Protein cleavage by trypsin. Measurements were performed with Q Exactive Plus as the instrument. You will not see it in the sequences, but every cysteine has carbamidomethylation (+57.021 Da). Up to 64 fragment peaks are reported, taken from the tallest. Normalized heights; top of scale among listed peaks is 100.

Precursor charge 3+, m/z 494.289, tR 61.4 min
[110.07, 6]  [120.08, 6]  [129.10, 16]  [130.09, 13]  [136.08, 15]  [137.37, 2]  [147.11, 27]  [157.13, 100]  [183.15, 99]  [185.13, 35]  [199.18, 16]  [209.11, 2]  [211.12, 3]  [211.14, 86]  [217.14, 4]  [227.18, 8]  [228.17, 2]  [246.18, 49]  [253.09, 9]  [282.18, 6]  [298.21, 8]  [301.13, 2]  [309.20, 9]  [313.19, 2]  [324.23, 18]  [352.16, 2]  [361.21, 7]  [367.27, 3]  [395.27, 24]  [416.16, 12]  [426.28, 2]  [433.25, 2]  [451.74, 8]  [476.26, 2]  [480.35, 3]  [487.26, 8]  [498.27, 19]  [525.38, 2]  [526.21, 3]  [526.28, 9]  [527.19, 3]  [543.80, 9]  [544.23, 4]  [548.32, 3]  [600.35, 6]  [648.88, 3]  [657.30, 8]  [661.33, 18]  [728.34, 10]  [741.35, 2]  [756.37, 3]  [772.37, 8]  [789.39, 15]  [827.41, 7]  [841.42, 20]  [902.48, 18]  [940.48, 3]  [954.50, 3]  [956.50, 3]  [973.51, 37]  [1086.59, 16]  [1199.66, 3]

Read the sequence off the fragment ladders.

At charge 3+, a precursor m/z of 494.289 gives a neutral mass of 1479.845 Da.

y series | from C-terminus | start H2O + H+ (19.018):
y1 147.11: +128.09 = K
y2 246.18: +99.07 = V
y3 361.21: +115.03 = D
y4 498.27: +137.06 = H
y5 661.33: +163.06 = Y
y6 789.39: +128.06 = Q
y7 902.48: +113.09 = L/I
y8 973.51: +71.03 = A
y9 1086.59: +113.08 = L/I
y10 1199.66: +113.07 = L/I
Step from the final y ion to the whole peptide (MH+): 281.19 = a stretch of undetermined residues

From the N-terminus, the b series, with one proton (1.007) as its origin:
b2 185.13: +184.12 = a gap that could be A + L/I
b3 282.18: +97.05 = P
b4 395.27: +113.09 = L/I

These singly charged ions give only part of the sequence: <184.12>PLLALQYHDVK. Mass does not tell L from I, so L stands for either.

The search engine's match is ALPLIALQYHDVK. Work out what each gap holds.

184.12 = AL (calculated 184.121)
The whole peptide comes to 1479.845 Da, against 1479.845 measured.

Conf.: very high
Marked peaks:
110.07 → imm(H)
129.10 → y1-H2O
130.09 → y1-NH3
136.08 → imm(Y)
147.11 → y1
157.13 → a2
183.15 → int(LP-CO)
185.13 → b2
199.18 → int(LI-CO)
211.14 → int(LP)
227.18 → int(LI)
228.17 → y2-H2O
246.18 → y2
253.09 → int(HD)
282.18 → b3
298.21 → int(LIA)
301.13 → int(YH)
313.19 → int(ALQ)
324.23 → int(LPL)
352.16 → int(HDV)
361.21 → y3
367.27 → a4
395.27 → b4
416.16 → int(YHD)
451.74 → y7++
487.26 → y8++
498.27 → y4
543.80 → y9++
600.35 → y10++
648.88 → y11++
661.33 → y5
772.37 → y6-NH3
789.39 → y6
902.48 → y7
973.51 → y8
1086.59 → y9
1199.66 → y10